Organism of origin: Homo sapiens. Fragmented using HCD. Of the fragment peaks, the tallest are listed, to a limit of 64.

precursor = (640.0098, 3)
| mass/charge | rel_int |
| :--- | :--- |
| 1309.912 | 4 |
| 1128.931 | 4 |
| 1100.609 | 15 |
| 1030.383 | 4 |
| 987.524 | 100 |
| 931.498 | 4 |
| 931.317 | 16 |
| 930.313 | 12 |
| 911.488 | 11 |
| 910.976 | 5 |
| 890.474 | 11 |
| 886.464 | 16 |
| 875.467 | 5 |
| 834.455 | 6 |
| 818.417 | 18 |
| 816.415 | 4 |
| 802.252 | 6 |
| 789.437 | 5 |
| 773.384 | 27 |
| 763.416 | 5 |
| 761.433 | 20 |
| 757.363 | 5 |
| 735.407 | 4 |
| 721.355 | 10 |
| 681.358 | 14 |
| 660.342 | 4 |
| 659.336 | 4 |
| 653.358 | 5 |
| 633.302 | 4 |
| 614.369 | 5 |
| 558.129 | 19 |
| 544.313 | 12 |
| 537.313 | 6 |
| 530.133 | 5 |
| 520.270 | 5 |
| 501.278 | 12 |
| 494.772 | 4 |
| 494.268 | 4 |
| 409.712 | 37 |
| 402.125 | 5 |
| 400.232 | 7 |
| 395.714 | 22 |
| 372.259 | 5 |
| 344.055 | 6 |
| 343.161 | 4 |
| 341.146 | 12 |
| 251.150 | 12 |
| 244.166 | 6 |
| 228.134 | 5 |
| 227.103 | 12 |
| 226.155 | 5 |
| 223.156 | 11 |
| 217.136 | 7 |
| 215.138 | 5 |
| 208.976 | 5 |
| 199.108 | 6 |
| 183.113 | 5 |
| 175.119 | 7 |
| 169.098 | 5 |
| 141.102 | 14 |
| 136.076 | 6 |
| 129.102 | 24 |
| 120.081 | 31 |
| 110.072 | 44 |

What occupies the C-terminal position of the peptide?
Arginine [R].

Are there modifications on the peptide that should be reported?
No, none to report.

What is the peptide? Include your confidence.
PAGDVQLHIPEFLTPGAR [almost certain]

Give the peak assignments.
110.072 [Imm-H]; 120.081 [Imm-F]; 141.102 [a2]; 169.098 [b2]; 175.119 [y1]; 199.108 [TP internal]; 215.138 [LT internal]; 223.156 [LH-CO internal]; 227.103 [PE internal]; 228.134 [VQ internal]; 251.150 [LH internal]; 341.146 [b4]; 343.161 [DVQ internal]; 400.232 [y4]; 409.712 [b8^2]; 494.268 [y9^2]; 494.772 [y9^2+i]; 501.278 [y5]; 614.369 [y6]; 681.358 [b7]; 761.433 [y7]; 789.437 [y14^2]; 818.417 [b8]; 875.467 [y16^2]; 890.474 [y8]; 931.498 [b9]; 987.524 [y9]; 1100.609 [y10]

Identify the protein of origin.
Protocadherin alpha-C1 (PCDHAC1, Q9H158), residues 125 to 142.